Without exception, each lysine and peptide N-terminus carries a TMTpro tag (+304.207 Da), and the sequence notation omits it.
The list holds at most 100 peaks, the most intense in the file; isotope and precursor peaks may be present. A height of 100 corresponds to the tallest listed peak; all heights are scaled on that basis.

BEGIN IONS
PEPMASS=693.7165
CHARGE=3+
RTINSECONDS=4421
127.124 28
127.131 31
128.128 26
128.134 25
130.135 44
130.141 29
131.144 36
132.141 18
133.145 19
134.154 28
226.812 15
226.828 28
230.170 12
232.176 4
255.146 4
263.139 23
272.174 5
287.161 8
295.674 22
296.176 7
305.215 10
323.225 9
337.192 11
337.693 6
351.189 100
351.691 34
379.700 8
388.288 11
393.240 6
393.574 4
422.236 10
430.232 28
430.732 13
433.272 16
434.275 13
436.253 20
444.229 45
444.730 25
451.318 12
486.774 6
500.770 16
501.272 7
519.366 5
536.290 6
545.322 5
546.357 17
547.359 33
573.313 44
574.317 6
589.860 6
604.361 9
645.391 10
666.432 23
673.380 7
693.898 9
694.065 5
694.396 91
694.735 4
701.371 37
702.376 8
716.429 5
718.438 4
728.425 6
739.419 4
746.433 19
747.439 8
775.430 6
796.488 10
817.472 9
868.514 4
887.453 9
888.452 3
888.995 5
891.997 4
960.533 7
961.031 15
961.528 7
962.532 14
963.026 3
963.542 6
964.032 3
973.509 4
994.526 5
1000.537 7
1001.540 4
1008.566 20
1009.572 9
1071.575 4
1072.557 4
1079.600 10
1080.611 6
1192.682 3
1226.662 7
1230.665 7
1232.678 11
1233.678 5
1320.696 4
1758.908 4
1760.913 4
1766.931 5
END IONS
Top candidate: MHQWIAPDKTPF
Conf.: confident
Chemical formula: C85[13C]14H149N19[15N]4O23S; Monoisotopic mass: 2078.1268 Da; Error: +0.4 ppm; Backbone bonds with an ion: 8 of 11; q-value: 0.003; Observed mass: 2078.128 Da; Termini: one end was not made by the enzyme; Order taken from the database: P7-D8, K9-T10, P11-F12
What each peak is:
- y2, 263.139
- y4, 796.488
- y6, 1008.566
- y7, 1079.600
- y8, 1192.682
- b1, 436.253
- b2, 573.313
- b2++, 287.161
- b3, 701.371
- b3++, 351.189
- b4, 887.453
- b4++, 444.229
- b5, 1000.537
- b5++, 500.770
- b6, 1071.575
- b6++, 536.290
- a2, 545.322
- a3, 673.380
- int PDK, 645.391
- int APDK, 716.429
- int PDKT, 746.433
- tag ion, 305.215
- reporter, 127.124
- reporter, 127.131
- reporter, 128.128
- reporter, 128.134
- reporter, 130.135
- reporter, 130.141
- reporter, 131.144
- reporter, 132.141
- reporter, 133.145
- reporter, 134.154
- b3++ iso1, 351.691
- b4++ iso1, 444.730
- b5++ iso1, 501.272
- b2 iso1, 574.317
- b3 iso1, 702.376
- int PDKT iso1, 747.439
- b4 iso1, 888.452
- b5 iso1, 1001.540
- y6 iso1, 1009.572
- y7 iso1, 1080.611

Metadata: Proteins were subjected to digestion with trypsin. The experiment used Orbitrap Fusion Lumos as its mass spectrometer.